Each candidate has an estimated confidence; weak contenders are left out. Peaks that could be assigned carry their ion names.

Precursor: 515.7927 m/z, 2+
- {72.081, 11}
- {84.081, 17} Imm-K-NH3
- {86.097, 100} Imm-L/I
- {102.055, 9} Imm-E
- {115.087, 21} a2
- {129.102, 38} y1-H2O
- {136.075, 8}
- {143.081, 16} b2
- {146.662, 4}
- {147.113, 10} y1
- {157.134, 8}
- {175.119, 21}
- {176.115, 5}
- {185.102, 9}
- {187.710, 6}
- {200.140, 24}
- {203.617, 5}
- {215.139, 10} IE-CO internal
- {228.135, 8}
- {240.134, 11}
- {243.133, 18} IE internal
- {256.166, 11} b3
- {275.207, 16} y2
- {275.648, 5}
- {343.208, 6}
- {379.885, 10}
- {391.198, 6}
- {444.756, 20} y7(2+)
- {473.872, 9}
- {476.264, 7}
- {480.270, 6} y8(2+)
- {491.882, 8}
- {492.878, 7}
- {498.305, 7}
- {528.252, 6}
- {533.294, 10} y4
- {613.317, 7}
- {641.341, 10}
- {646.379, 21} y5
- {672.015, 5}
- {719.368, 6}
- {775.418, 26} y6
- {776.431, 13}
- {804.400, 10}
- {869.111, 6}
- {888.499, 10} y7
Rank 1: AAIELEEKK
Est. probability: 0.99
Runners-up: none
PTMs: none; Formula: C45H79N11O16; Monoisotopic mass: 1029.5706 Da; Matched intensity: 59%; Bond coverage: 7 of 8; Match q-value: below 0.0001

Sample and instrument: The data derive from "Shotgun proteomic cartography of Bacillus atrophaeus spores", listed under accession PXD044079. Origin (species): Bacillus atrophaeus ATCC 9372. Sample conditions: strain: ATCC 9372; material: spores; extract: SDS-PAGE single band, trypsin digest. The enzyme used for digestion was trypsin. Measured on Q Exactive HF.